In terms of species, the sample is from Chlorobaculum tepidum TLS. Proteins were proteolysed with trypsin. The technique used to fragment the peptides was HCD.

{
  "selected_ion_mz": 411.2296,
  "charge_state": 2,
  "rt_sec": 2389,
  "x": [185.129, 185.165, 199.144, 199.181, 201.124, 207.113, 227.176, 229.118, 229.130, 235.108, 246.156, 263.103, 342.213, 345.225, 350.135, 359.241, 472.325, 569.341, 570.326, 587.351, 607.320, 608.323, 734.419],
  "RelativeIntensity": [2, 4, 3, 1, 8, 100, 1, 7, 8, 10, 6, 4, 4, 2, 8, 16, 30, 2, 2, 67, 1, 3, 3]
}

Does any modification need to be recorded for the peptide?
None.

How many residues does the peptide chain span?
7 residues in total.

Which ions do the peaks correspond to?
mz,ion
185.129,int LA
199.181,int IL-CO
201.124,int DI-CO
207.113,a2+
227.176,int IL
229.118,int DI
229.130,y2-NH3+
235.108,b2+
246.156,y2+
263.103,int FD
342.213,y3-NH3+
350.135,b3+
359.241,y3+
472.325,y4+
569.341,y5-H2O+
570.326,y5-NH3+
587.351,y5+
734.419,y6+

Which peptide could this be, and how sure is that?
1. SFDILAR	99%

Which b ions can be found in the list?
b2 and b3.

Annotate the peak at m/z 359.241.
m/z 359.241 corresponds to y3+, i.e. the last 3 residues (LAR), charge 1+.

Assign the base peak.
Identity of m/z 207.113: a2+ - the first 2 residues (SF), charge 1+, minus CO.

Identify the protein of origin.
Aminomethyltransferase (gcvT, Q8KBJ9), residues 152 to 158.